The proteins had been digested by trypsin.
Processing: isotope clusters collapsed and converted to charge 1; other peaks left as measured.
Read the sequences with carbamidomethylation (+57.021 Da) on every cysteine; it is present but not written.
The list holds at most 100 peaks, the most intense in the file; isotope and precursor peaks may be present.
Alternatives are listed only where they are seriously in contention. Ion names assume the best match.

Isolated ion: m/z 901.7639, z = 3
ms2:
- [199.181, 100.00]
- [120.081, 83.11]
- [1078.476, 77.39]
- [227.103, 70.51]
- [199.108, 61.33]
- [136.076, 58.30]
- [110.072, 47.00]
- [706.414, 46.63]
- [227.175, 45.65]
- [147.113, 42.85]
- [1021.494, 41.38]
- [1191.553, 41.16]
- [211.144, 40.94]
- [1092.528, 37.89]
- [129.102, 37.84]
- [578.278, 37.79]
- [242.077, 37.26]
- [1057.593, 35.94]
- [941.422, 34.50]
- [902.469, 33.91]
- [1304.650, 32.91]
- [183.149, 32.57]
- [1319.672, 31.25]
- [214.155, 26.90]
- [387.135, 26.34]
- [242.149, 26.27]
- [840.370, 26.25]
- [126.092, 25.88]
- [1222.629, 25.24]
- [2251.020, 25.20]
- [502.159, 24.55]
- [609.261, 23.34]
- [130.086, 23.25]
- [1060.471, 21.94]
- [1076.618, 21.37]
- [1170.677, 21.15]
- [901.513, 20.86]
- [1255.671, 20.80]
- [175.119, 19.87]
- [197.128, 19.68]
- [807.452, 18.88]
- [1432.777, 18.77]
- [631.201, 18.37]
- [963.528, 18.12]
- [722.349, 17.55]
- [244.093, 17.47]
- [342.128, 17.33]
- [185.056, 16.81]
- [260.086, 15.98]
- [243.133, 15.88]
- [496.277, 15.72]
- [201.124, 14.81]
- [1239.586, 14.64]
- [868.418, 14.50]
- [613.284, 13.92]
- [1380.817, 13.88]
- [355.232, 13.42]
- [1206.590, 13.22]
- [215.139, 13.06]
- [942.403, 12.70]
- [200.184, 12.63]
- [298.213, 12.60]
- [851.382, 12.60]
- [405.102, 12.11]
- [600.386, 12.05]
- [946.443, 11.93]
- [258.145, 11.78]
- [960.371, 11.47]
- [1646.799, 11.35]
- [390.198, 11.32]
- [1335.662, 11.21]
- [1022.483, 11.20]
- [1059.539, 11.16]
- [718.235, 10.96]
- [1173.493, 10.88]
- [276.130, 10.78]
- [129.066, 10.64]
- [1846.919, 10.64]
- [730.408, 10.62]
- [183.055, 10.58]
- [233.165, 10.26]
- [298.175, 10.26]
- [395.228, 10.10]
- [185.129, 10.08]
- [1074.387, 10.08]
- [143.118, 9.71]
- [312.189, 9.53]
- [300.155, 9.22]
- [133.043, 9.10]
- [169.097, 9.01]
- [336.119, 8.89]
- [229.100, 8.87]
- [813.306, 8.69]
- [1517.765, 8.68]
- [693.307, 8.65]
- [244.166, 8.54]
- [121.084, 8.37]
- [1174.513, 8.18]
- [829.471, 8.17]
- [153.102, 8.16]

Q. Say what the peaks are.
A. 110.072 imm(H), 120.081 imm(F), 121.084 imm(F) 13C, 129.102 y1-H2O, 130.086 y1-NH3, 133.043 imm(C(cam)), 147.113 y1, 199.181 a2, 200.184 a2 13C, 227.175 b2, 258.145 y2-H2O, 387.135 int(PEC), 390.198 y3, 502.159 int(PECD), 578.278 y5, 631.201 int(PECDE), 693.307 y6, 718.235 int(PECDES), 840.370 y7, 941.422 y8, 1060.471 y9-H2O, 1078.476 y9, 1191.553 y10, 1304.650 y11, 1517.765 y13, 1646.799 y14, 1846.919 y16, 2251.020 y19

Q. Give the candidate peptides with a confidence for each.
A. ILPECDESIENVLLHTFDSTNEK, probability 99%

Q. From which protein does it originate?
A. Uncharacterized protein LOC118276642 (LOC118276642, A0A9R0DYB3, Spodoptera frugiperda), residues 920 to 942.

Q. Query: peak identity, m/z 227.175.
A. The ion b2 accounts for m/z 227.175: the first 2 residues (IL), charge 1+.

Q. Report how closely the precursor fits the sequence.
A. That is an error of -1.7 ppm, since the calculated m/z is 901.7655.